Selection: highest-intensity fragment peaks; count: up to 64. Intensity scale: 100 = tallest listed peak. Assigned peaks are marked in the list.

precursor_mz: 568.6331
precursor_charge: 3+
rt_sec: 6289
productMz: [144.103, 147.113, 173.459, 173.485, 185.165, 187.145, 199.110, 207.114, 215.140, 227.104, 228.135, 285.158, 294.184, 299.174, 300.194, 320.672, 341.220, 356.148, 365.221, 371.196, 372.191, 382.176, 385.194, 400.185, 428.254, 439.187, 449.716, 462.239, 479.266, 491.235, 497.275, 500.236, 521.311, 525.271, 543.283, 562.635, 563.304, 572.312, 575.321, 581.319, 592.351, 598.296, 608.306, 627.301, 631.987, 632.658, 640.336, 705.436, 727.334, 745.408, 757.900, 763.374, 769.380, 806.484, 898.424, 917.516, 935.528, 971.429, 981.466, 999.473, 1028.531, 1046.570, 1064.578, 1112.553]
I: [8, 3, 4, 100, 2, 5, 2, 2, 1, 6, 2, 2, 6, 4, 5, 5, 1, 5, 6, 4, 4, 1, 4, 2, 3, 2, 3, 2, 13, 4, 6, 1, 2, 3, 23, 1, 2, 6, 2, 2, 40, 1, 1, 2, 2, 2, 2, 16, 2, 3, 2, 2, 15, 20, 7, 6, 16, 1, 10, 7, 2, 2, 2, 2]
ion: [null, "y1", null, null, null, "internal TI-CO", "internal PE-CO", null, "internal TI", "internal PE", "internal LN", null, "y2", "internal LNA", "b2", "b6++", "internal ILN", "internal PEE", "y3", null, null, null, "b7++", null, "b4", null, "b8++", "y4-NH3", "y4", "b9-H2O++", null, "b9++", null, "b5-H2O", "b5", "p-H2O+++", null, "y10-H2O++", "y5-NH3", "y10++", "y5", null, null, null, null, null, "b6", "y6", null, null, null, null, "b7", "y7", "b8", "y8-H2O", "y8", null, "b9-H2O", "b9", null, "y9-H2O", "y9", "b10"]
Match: LK[+58.0055]GADPEETILNAFK [likely, 75%]
Measured neutral mass: 1702.877 Da

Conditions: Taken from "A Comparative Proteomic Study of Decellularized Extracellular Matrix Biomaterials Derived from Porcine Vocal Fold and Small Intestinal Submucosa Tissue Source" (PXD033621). Biological source: Sus scrofa. Sample conditions: material: vocal fold; treatment: native (not decellularized). Proteolytic enzyme: trypsin. Acquisition was done on Orbitrap Fusion.